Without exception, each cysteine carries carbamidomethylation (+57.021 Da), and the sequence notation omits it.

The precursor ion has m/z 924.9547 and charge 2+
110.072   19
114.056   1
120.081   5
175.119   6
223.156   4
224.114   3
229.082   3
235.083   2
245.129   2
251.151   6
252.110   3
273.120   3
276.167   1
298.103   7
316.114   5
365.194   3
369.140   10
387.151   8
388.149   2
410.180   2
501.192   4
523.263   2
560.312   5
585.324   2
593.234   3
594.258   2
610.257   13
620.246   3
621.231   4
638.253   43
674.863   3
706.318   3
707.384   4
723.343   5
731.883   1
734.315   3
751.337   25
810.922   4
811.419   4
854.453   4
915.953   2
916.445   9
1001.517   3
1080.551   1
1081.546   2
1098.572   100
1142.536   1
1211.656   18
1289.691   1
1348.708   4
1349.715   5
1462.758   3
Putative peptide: (+42.01)-ADSANHLPFFFGNITR
Match confidence: 0.99
Monoisotopic mass: 1847.8955 Da
Precursor error: -0.3 ppm
Bond coverage: 13 of 15
Protein: Tyrosine-protein kinase SYK (SYK, P43405)
Taxon: Homo sapiens
Observed mass: 1847.895 Da
Residues the ladder does not order: G12-I14
Peak annotations: y9 at 1098.572; b6 at 638.253; b7 at 751.337; imm H at 110.072; y10 at 1211.656; a6 at 610.257; b4-H2O at 369.140; precursor-NH3^2 at 916.445; b4 at 387.151; b3-H2O at 298.103; internal HL at 251.151; y1 at 175.119; a7 at 723.343; y5 at 560.312; b3 at 316.114; y11 iso1 at 1349.715; imm F at 120.081; y11 at 1348.708; y14^2 iso1 at 811.419; y7 at 854.453; y6 at 707.384; b5 at 501.192; internal HL-CO at 223.156; y14^2 at 810.922; b6-NH3 at 621.231; y11^2 at 674.863; b2 at 229.082; internal NH at 252.110; b7-NH3 at 734.315; y8 at 1001.517; y12 at 1462.758; internal SAN at 273.120; internal NH-CO at 224.114; internal NHL at 365.194; b6-H2O at 620.246; y9-NH3 at 1081.546; internal DSAN at 388.149; precursor-H2O^2 at 915.953; internal PF at 245.129; internal SANH at 410.180; b10 at 1142.536; y2 at 276.167; b1 at 114.056; y12^2 at 731.883

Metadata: The sample material stems from Homo sapiens. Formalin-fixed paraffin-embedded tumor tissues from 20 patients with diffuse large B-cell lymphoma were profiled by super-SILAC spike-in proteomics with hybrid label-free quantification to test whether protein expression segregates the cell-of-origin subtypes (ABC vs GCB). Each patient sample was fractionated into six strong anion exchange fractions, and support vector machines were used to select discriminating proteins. Precursors were fragmented using HCD.